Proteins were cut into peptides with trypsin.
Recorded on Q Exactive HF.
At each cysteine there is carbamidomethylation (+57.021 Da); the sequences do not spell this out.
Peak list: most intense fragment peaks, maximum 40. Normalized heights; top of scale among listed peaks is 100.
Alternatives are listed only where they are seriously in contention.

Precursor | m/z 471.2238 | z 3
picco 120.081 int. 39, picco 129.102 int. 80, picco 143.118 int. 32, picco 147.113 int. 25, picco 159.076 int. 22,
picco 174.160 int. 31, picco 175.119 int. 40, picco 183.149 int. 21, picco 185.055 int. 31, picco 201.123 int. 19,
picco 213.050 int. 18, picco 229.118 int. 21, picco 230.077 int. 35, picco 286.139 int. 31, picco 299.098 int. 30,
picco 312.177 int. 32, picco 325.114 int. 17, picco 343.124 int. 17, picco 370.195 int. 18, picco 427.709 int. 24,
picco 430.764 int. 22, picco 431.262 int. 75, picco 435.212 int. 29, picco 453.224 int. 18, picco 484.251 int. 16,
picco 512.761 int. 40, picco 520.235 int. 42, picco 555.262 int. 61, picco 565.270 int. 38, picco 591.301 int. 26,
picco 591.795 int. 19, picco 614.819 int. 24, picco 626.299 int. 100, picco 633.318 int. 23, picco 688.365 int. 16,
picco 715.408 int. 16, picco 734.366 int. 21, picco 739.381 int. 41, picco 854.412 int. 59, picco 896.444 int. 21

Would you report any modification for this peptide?
The answer is no.

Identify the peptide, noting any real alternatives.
{"DNSAGLDLANEHR": "99%"}

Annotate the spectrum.
626.299: y5
555.262: y4
854.412: y7
739.381: y6
175.119: y1
512.761: y9^2
230.077: b2
312.177: y2
286.139: int(GLD)
299.098: b3-H2O
427.709: y7^2
159.076: int(SA)
229.118: int(LD)
591.795: y11^2
201.123: int(LD-CO)
213.050: b2-NH3
370.195: y6^2
484.251: y8^2

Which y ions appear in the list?
y1, y2, y4, y5, y6, y7, y8, y9 and y11.

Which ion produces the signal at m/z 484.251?
The ion at m/z 484.251 is y8^2, corresponding to the last 8 residues (LDLANEHR), charge 2+.

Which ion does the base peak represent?
Peak at m/z 626.299, assigned y5: the last 5 residues (ANEHR), charge 1+.